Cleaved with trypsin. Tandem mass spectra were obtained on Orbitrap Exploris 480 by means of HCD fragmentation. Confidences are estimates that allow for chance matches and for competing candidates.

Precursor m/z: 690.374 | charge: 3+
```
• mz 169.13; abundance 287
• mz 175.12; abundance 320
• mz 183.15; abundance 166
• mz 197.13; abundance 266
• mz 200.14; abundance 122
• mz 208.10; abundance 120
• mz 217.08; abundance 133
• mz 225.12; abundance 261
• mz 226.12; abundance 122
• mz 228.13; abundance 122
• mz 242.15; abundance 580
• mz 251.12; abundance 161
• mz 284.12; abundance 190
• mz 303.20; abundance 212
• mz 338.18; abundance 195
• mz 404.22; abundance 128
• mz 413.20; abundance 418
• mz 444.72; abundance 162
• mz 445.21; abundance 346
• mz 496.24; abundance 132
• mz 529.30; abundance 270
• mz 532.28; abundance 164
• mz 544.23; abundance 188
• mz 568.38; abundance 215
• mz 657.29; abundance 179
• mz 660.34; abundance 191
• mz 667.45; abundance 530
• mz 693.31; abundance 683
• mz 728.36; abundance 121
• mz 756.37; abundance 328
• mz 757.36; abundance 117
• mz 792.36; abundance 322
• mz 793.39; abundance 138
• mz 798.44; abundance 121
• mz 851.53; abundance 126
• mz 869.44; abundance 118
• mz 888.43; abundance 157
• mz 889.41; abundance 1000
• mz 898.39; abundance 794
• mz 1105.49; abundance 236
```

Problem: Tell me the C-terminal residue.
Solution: Arginine, R.

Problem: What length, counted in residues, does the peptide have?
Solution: Length: 19 residues.

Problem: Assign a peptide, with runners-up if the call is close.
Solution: KVLNIVPSLDTPVC[+57.0215]Q[+0.9840]ASAR
Estimated confidence: confident, 98%

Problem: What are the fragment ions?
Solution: 175.12 (y(1)); 404.22 (y(4)); 693.31 (y(6)); 792.36 (y(7)); 889.41 (y(8)); 445.21 (y(8)(2+)); 1105.49 (y(10)); 568.38 (b(5)); 667.45 (b(6)); 851.53 (b(8)); 413.20 (int(PSLD))

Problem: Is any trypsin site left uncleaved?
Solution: 1, namely after K1.

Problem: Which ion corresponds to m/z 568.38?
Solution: The identity of the m/z 568.38 peak is b(5): the first 5 residues (KVLNI), charge 1+.

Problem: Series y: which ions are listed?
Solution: y1, y4, y6, y7, y8 and y10.